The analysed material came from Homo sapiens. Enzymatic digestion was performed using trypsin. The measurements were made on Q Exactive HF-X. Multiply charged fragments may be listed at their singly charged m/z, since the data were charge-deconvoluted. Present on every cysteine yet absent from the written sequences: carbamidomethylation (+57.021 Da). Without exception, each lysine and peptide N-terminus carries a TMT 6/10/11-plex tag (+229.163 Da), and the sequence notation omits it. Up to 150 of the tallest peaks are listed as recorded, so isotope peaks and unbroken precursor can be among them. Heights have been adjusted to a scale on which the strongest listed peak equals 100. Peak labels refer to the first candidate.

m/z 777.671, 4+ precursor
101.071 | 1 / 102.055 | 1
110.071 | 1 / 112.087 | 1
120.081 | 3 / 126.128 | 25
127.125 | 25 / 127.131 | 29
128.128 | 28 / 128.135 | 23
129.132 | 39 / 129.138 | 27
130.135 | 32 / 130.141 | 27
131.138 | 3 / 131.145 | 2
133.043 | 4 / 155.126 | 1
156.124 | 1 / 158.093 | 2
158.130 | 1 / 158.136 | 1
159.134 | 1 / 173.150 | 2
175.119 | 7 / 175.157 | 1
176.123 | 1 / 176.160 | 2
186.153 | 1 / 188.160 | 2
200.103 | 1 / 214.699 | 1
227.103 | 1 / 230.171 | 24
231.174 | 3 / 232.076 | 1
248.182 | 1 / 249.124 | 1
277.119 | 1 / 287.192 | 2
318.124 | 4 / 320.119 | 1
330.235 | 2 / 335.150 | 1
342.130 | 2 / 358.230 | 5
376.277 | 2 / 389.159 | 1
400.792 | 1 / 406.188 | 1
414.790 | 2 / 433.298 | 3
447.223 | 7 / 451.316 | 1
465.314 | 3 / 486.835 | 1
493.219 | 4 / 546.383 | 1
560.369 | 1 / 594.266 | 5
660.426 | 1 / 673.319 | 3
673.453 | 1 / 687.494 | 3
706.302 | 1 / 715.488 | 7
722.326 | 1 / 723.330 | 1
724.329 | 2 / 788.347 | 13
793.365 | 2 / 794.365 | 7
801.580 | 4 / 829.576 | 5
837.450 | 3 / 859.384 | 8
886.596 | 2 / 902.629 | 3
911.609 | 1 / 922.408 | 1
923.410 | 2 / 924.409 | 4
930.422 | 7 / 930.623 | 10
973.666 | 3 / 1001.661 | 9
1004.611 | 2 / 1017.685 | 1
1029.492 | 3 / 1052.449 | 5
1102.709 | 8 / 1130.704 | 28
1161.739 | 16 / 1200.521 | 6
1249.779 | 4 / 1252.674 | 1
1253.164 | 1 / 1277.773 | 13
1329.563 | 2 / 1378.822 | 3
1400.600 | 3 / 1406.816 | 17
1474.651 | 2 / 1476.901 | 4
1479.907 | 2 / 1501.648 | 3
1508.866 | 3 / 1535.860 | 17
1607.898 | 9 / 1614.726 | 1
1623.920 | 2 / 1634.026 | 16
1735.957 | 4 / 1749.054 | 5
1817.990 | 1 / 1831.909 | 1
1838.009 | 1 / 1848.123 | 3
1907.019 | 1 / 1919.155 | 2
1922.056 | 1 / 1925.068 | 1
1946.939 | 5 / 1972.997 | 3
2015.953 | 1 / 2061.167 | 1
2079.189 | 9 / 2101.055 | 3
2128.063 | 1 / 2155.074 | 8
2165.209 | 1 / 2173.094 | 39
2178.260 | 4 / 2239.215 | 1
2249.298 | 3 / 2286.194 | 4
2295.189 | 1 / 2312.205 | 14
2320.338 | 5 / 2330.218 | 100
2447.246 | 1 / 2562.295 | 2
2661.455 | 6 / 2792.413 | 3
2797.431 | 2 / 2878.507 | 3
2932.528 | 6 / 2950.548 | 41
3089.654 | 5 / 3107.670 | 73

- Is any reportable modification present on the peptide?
  Yes. Modification(s): deamidation on N14.

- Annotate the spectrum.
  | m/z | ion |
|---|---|
| 3107.670 | p |
| 129.132 | reporter ion |
| 130.135 | reporter ion |
| 127.131 | reporter ion |
| 128.128 | reporter ion |
| 130.141 | reporter ion |
| 129.138 | reporter ion |
| 126.128 | reporter ion |
| 127.125 | reporter ion |
| 230.171 | tag ion |
| 128.135 | reporter ion |
| 1634.026 | y9 |
| 1161.739 | y7 |
| 788.347 | b5 |
| 2079.189 | y13 |
| 859.384 | b6 |
| 447.223 | b2 |
| 930.422 | b7 |
| 2661.455 | y19 |
| 1946.939 | b14 |
| 1749.054 | y10 |
| 2320.338 | y16 |
| 133.043 | imm. C(cam) |
| 2178.260 | y14 |
| 1848.123 | y11 |
| 231.174 | tag ion 13C |
| 433.298 | y2 |
| 1029.492 | b8 |
| 131.138 | reporter ion |
| 2249.298 | y15 |
| 673.319 | b4 |
| 1919.155 | y12 |
| 1474.651 | b12 |
| 376.277 | y1 |
| 287.192 | b1 |
| 2562.295 | b18 |
| 131.145 | reporter ion |
| 546.383 | y3 |
| 102.055 | imm. E |
| 660.426 | y4 |
| 2061.167 | y13-H2O |
| 1017.685 | y5 |
| 1831.909 | b13 |

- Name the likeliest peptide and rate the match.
  GCPEDAAVCAVDKN(+0.98)GSKNLGK, very high, 99%

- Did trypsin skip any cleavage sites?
  2 missed: after K13 and K17.

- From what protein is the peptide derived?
  Cation-independent mannose-6-phosphate receptor (IGF2R, P11717), residues 530 to 550.

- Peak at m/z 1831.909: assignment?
  You are looking at b13 at m/z 1831.909, which corresponds to the first 13 residues (GCPEDAAVCAVDK), charge 1+.